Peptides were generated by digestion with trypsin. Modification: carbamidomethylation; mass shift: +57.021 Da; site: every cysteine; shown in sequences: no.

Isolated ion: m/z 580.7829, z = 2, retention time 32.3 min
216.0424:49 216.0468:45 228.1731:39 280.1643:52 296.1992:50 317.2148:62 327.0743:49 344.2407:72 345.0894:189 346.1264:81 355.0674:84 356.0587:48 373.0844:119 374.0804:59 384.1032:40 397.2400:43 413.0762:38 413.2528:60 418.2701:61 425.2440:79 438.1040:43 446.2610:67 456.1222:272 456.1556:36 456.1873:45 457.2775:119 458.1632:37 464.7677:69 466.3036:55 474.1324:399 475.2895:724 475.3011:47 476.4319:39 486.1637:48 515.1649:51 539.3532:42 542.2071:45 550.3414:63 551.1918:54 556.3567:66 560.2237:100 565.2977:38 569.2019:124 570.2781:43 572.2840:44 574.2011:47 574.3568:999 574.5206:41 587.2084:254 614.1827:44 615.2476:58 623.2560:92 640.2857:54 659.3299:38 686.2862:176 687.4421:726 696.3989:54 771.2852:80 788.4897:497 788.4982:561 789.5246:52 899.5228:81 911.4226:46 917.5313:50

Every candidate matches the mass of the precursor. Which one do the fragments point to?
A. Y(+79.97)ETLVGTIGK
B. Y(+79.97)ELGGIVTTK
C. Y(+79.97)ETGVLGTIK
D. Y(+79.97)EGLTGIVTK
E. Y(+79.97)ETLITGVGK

Answer A: Y(+79.97)ETLVGTIGK.

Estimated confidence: 0.99
Ion assignments:
317.2148: y3
418.2701: y4
475.2895: y5
574.3568: y6
687.4421: y7
788.4897: y8
917.5313: y9
373.0844: b2
474.1324: b3
587.2084: b4
686.2862: b5
457.2775: y5-H2O
899.5228: y9-H2O
355.0674: b2-H2O
456.1222: b3-H2O
569.2019: b4-H2O
216.0424: a1
345.0894: a2